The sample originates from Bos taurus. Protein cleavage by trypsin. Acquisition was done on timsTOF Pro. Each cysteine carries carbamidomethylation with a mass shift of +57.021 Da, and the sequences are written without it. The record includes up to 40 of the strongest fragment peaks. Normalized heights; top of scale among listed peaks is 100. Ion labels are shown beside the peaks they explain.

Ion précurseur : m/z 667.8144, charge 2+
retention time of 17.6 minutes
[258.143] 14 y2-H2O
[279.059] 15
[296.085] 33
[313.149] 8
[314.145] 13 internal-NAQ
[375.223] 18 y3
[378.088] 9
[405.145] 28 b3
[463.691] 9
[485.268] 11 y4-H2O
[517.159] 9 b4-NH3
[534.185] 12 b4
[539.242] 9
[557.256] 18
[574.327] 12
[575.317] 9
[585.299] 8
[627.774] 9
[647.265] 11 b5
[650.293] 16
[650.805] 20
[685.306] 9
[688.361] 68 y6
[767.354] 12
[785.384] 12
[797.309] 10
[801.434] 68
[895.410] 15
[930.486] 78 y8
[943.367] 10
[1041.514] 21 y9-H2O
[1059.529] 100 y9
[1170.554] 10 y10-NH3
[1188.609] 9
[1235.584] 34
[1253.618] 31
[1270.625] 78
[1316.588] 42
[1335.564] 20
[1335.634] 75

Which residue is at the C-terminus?
K, that is, lysine.

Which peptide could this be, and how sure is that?
M(+15.99)QEELNAQVEK
Confidence in the match: 0.99

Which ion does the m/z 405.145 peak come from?
That peak, m/z 405.145, is b3: the first 3 residues (MQE), charge 1+.

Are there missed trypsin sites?
No site was missed.

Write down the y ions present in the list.
y3, y6, y8 and y9.

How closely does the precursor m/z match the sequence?
That is an error of -3.1 ppm, since the calculated m/z is 667.8165.